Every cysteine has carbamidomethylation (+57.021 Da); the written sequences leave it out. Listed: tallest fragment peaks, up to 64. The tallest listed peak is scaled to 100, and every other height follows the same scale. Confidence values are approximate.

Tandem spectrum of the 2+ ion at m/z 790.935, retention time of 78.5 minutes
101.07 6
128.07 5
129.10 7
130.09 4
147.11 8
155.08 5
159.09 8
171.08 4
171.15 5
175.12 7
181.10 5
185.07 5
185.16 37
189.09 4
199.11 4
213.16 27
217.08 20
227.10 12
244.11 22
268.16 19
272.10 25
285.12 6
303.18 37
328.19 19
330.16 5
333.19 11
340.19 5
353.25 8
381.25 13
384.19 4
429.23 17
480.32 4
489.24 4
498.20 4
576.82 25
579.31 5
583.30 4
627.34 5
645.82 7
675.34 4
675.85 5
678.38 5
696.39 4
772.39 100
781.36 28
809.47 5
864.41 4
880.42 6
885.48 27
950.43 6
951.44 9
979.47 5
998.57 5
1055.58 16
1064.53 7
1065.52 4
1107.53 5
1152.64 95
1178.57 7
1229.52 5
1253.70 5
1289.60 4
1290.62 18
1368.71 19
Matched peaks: 772.39 -> y(7), 1152.64 -> y(11), 303.18 -> y(2), 185.16 -> a(2), 885.48 -> y(8), 213.16 -> b(2), 576.82 -> y(11)++, 217.08 -> internal-DT, 328.19 -> b(3), 1368.71 -> y(13), 268.16 -> internal-PGL, 429.23 -> b(4), 1055.58 -> y(10), 381.25 -> internal-PGLL, 175.12 -> y(1), 101.07 -> imm Q, 627.34 -> y(12)++, 330.16 -> internal-IDT, 181.10 -> internal-TP-H2O, 998.57 -> y(9), 155.08 -> internal-PG, 675.85 -> y(13)-H2O++, 809.47 -> b(8), 678.38 -> b(7)-H2O, 696.39 -> b(7), 199.11 -> internal-TP, 189.09 -> internal-DT-CO, 675.34 -> y(6), 489.24 -> y(4)
Candidates: {"VIDTPGLLPSVADQR": "very strong"}
Modifications: none; Chemical formula: C69H117N19O23; Calculated mass: 1579.8570 Da; Matched intensity: 66%; Neutral mass: 1579.855 Da; Order not fixed by the main ion series: V1-I2, S10-V11, A12-D13

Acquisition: This sample is of Marchantia polymorpha origin. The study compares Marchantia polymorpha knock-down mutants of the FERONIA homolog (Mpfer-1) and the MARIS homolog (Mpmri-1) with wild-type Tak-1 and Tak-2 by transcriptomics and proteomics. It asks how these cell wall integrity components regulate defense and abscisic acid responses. The sample: run type: fraction series; material: thallus with rhizoids; pooled conditions: Tak-1, Tak-2, Mpfer-1, Mpmri-1; extract: strong cation exchange fractionation; fraction: SCX fraction 5. enzyme=trypsin. The mass spectrometer used was Q Exactive Plus, with HCD as the fragmentation method.